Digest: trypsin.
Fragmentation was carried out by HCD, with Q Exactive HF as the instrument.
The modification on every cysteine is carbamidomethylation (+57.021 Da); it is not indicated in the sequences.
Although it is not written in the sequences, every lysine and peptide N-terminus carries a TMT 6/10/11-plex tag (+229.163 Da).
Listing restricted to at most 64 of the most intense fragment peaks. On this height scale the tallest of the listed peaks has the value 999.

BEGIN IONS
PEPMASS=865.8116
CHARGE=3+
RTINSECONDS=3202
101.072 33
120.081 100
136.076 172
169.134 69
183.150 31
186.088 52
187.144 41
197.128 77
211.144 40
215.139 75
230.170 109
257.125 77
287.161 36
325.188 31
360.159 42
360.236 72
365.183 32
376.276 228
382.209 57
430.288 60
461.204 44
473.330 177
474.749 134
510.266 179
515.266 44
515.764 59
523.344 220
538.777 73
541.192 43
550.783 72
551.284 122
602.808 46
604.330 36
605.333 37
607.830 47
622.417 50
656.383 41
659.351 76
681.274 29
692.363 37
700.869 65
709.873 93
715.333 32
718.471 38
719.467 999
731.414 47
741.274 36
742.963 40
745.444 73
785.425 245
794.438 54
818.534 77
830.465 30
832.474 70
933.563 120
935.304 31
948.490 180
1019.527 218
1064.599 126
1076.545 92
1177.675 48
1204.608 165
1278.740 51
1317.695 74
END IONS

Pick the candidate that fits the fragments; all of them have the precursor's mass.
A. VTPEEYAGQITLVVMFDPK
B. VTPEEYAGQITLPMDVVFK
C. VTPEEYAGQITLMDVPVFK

It is C, VTPEEYAGQITLMDVPVFK.

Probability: 99%
Identified fragments:
Q immonium: 101.072
F immonium: 120.081
Y immonium: 136.076
VP-28 internal: 169.134
GQ internal: 186.088
IT-28 internal: 187.144
VP internal: 197.128
IT internal: 215.139
cleaved tag: 230.170
AGQ internal: 257.125
LMD internal: 360.159
y4^2+: 360.236
y1: 376.276
b2: 430.288
TLMD internal: 461.204
y2: 523.344
y3: 622.417
b4: 656.383
y4: 719.467
b5: 785.425
y5: 818.534
y6: 933.563
b6: 948.490
b7: 1019.527
y7: 1064.599
b8: 1076.545
y8: 1177.675
b9: 1204.608
y9: 1278.740
b10: 1317.695